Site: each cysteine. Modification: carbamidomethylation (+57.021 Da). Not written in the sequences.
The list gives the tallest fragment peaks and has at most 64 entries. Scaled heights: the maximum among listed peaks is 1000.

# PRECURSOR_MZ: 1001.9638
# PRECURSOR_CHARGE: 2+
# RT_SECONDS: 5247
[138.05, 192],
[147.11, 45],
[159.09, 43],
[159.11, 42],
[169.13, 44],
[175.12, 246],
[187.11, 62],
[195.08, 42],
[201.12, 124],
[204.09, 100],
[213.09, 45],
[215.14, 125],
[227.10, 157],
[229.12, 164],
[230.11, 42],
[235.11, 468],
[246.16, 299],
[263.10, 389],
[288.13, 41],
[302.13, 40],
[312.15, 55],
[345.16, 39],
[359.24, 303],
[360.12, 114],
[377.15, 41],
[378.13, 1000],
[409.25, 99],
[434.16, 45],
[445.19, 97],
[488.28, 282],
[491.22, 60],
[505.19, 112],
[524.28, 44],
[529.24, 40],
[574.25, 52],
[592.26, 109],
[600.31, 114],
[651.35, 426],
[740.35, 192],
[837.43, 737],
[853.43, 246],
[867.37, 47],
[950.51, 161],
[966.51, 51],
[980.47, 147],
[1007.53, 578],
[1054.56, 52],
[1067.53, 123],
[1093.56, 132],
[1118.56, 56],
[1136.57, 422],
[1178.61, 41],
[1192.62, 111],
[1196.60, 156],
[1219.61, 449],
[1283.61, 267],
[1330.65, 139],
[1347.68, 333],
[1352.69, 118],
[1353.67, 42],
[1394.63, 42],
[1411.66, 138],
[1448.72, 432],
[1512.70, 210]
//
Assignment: DFDLTQM(+15.99)EGIWYEIAR
Estimated confidence: firm, 99%
PTMs: oxidation on M7; Chemical formula: C90H131N21O29S; Precursor error: -0.6 ppm; From protein: Uncharacterized protein (DPMN_145644, A0A9D4J1D9)
Labelled peaks: 175.12 y1, 246.16 y2, 359.24 y3, 488.28 y4, 651.35 y5, 837.43 y6, 950.51 y7, 1007.53 y8, 1136.57 y9, 1283.61 y10, 1411.66 y11, 1512.70 y12, 263.10 b2, 378.13 b3, 491.22 b4, 592.26 b5, 1118.56 y9-18, 1219.61 y10-64, 1394.63 y11-17, 1448.72 y12-64, 360.12 b3-18, 574.25 b5-18, 235.11 a2, 201.12 int DL-28, 215.14 int LT, 229.12 int DL, 230.11 int TQ, 377.15 int TQM(+15.99), 159.09 W immonium
Probable second peptide in the scan: LKFSPEYDIVSVDSAGVETIITDDYVK (3+), giving 147.11 y1, 740.35 y6, 853.43 y7, 966.51 y8, 980.47 b8, 1093.56 b9, 1196.60 y10, 1352.69 y12

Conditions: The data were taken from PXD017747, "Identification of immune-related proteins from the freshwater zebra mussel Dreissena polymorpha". Sample: Dreissena polymorpha. Proteolytic enzyme: trypsin. MS used: Q Exactive HF.